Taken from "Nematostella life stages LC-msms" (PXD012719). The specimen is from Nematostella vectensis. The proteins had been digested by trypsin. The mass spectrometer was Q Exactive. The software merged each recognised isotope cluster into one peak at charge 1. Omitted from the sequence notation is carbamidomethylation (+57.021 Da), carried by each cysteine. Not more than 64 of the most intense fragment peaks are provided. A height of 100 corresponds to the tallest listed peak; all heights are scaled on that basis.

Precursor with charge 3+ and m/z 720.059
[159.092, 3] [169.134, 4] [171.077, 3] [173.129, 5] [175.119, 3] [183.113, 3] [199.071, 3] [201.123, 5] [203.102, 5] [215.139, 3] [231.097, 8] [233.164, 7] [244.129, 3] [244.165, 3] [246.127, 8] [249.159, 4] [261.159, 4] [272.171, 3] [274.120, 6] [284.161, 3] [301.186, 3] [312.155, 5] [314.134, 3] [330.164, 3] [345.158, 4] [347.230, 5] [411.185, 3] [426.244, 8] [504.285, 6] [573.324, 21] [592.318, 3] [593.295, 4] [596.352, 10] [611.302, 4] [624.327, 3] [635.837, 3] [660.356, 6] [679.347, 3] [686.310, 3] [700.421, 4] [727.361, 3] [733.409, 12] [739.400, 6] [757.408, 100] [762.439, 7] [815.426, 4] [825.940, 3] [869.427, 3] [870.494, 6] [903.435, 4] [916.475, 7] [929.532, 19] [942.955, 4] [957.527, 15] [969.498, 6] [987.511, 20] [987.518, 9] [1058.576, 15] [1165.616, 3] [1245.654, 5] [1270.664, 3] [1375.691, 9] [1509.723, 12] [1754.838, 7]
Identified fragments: y(3) at 347.230 | y(5) at 573.324 | y(6) at 660.356 | y(7) at 757.408 | y(8) at 870.494 | y(9) at 957.527 | y(10) at 1058.576 | b(2) at 261.159 | b(4) at 504.285 | b(7) at 815.426 | b(8) at 916.475 | b(9) at 987.518 | y(7)-H2O at 739.400 | b(4)-NH3^2+ at 244.129 | b(9)-H2O at 969.498 | b(11)-H2O^2+ at 592.318 | b(12)-H2O at 1270.664 | b(12)-H2O^2+ at 635.837 | a(2) at 233.164 | int SL-CO at 173.129 | int SL-H2O at 183.113 | int SL at 201.123 | int LT at 215.139 | int DPV at 312.155 | int SPE at 314.134 | int ESL at 330.164 | int PSPE at 411.185 | int PSPESL at 611.302
Top candidate: LFKDPVDTALTSLPSPESLK
Certainty: very high
Mods: none
Backbone bonds with an ion: 12 of 19
Taxon: Nematostella vectensis
Measured neutral mass: 2157.155 Da
Residues whose order the peaks leave open: L1-F2, K3-D4, P5-D7, P16-E17, S18-K20